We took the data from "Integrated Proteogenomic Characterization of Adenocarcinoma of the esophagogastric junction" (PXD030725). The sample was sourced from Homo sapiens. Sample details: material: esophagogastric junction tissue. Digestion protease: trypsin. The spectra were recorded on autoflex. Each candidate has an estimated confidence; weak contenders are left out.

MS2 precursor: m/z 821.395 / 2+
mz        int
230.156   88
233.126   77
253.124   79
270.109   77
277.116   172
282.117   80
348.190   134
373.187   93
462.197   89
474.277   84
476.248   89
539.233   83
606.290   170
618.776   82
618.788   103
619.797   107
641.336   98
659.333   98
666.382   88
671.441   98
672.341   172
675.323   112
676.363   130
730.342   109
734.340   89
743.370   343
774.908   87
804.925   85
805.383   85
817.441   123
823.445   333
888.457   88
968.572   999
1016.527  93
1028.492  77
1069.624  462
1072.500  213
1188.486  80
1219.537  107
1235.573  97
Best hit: QFGEPLASNQYLQF
Chance of being right: 0.85
PTMs: none
Chemical formula: C76H108N18O23
Share of listed intensity explained: 16%
Bonds covered: 4 of 13
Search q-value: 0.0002
Protein: Isobutyryl-CoA dehydrogenase, mitochondrial (ACAD8, Q9UKU7)
Organism: Homo sapiens
Order taken from the database: Q1-E4, P5-A7, S8-Q10, L12-F14
Fragment matches: 462.197 is b4, 743.370 is b7 +PLA, 1072.500 is b10 +SNQ, 1235.573 is b11 +Y, 277.116 is y2-NH3